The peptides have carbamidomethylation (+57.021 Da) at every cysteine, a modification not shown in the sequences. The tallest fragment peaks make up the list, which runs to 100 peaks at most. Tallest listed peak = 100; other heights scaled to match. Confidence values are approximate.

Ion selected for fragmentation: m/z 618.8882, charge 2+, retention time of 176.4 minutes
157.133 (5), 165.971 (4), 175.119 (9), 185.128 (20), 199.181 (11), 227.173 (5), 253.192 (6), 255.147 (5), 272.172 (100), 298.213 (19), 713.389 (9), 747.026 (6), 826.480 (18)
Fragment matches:
y1 +R 175.119
y2 +P 272.172
y6 713.389
y7 +L 826.480
b2 +LA 185.128
b3 +L 298.213
y2-NH3 255.147
a2 157.133
internal-LI-CO 199.181
internal-LI 227.173
Plausible peptides:
1. LALILNVIDPR (prob. 99%)
Elemental formula: C57H101N15O15 | Calculated mass: 1235.7602 Da | Explained intensity: 92% | Bond coverage: 6 of 10 | Measured neutral mass: 1235.762 Da | Residues whose order the peaks leave open: L1-A2, N6-D9

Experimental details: Shipboard incubation experiments with natural coastal Antarctic phytoplankton communities tested whether zinc, iron and vitamin B12 limit growth. Seawater was amended with iron, zinc, B12, combinations, or the iron chelator desferrioxamine B, and the biomass was analysed by metaproteomics to detect zinc and iron stress proteins. For digestion, trypsin was used. Source instrument: Orbitrap Fusion.